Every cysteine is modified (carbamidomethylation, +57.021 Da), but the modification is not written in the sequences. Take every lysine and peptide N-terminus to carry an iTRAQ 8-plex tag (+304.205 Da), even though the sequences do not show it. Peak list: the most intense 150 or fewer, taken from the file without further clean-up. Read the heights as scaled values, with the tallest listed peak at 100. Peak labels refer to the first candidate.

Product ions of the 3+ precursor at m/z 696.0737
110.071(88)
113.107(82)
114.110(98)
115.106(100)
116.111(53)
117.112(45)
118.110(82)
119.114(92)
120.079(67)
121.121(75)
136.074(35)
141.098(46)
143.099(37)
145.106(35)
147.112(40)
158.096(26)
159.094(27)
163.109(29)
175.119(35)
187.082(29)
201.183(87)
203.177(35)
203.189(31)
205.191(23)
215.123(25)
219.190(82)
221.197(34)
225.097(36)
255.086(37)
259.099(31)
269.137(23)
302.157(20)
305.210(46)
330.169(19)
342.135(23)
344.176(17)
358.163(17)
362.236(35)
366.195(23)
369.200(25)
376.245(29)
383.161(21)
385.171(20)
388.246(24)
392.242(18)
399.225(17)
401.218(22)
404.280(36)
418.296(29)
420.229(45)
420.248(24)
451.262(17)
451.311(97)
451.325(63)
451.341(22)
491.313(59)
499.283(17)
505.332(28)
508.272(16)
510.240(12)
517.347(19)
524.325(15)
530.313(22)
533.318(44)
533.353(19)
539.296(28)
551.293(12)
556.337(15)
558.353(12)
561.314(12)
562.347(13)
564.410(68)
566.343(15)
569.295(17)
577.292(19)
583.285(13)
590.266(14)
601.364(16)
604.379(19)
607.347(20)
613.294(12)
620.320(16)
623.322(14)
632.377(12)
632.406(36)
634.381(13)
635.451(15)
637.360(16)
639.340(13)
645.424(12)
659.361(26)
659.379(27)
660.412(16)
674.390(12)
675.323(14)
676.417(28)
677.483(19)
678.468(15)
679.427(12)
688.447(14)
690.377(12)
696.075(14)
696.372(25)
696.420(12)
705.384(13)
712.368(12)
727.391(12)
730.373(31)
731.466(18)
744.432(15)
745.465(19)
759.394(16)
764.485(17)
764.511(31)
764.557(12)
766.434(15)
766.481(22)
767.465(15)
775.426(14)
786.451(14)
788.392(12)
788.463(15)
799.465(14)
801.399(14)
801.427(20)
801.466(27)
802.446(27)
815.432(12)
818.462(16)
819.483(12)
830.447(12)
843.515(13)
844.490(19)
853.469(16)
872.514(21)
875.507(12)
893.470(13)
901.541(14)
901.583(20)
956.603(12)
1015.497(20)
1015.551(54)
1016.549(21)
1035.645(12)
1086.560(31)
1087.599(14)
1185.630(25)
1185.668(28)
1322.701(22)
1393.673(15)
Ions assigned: 451.33 (y1 +K), 564.41 (y2 +L), 677.48 (y3 +L), 764.51 (y4 +S), 901.58 (y5 +H), 362.24 (b1 +G), 659.36 (b4 +PAE), 801.43 (b6 +AA), 1015.55 (b8 +VD), 1086.56 (b9 +A), 1185.63 (b10 +V), 1322.70 (b11 +H), 705.38 (b12^2 +S), 818.46 (b14^2 +LL), 634.38 (y9-H2O^2), 696.08 (precursor^3), 110.07 (imm. H), 113.11 (reporter), 114.11 (reporter), 115.11 (reporter), 116.11 (reporter), 117.11 (reporter), 118.11 (reporter), 119.11 (reporter), 121.12 (reporter), 1016.55 (b8 M+1)
Top candidate: GPAEAAVDAVHSLLK
Estimated confidence: 99%
PTMs: only the fixed ones; Elemental formula: C79[13C]14H156N24[15N]2O27; Calculated monoisotopic mass: 2085.2044 Da; Share of listed intensity explained: 30%; Backbone bonds with an ion: 10 of 14; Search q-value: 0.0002; Observed mass: 2085.199 Da; Order taken from the database: P2-E4, V7-D8

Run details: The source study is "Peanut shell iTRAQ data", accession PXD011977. The biological source of the sample is Arachis hypogaea. Digested with trypsin. MS instrument: TripleTOF 5600.